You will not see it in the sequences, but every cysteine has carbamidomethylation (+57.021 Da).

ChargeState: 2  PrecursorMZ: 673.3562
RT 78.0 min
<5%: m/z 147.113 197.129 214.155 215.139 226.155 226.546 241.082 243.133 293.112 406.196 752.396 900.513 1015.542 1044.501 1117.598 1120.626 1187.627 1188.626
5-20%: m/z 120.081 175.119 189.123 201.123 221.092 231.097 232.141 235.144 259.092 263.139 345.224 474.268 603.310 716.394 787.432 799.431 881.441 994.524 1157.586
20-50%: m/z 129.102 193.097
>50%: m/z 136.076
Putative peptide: LKEAFYEIYVA
Confidence: moderate
Neutral mass: 1344.698 Da
Ions assigned: 189.12 y2 | 752.40 b6 | 881.44 b7 | 994.52 b8 | 1157.59 b9 | 406.20 internal YEI | 120.08 imm(F) | 136.08 imm(Y)

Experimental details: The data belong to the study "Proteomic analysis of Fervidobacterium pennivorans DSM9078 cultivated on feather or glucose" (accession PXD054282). Source organism: Fervidobacterium pennivorans DSM 9078. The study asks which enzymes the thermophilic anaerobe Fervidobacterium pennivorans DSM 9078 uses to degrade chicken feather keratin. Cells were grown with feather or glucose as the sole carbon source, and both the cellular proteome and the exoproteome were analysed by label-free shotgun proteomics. Conditions of this sample: strain: DSM 9078; genome: CP003260. The protease used was trypsin. Measurements were performed with Orbitrap Exploris 480 as the instrument.